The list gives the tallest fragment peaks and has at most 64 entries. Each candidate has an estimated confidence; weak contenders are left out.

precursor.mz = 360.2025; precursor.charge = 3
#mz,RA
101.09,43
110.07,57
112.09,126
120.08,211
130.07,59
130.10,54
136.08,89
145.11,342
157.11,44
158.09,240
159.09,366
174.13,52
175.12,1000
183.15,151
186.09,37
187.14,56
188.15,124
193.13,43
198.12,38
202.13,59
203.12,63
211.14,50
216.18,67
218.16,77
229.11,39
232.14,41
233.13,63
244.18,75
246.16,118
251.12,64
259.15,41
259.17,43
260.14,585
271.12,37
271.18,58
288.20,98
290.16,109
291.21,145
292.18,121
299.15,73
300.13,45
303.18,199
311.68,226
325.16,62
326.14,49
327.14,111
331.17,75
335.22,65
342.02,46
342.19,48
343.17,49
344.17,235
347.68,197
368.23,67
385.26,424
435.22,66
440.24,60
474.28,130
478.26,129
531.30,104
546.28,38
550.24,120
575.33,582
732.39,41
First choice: [iTRAQ4plex]-FMRDPIR [99%]
Formula: C45[13C]3H79N14[15N]O11S
Calculated mass: 1077.5875 Da
Precursor mass error: -1.7 ppm
Intensity explained: 37%
Bond coverage: 5 of 6
Neutral mass: 1077.586 Da
Assigned peaks:
y1: 175.12
y2: 288.20
y3: 385.26
y3^2: 193.13
b1: 292.18
b3^2: 290.16
b4^2: 347.68
y1-H2O: 157.11
y1-NH3: 158.09
y2-NH3: 271.18
y3-NH3: 368.23
R-NH3 immonium: 112.09
F immonium: 120.08
intact tag: 145.11

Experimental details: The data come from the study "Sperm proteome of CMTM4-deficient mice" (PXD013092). Sample source (organism): Mus musculus. Digestion: trypsin. The peptides were measured on Q Exactive.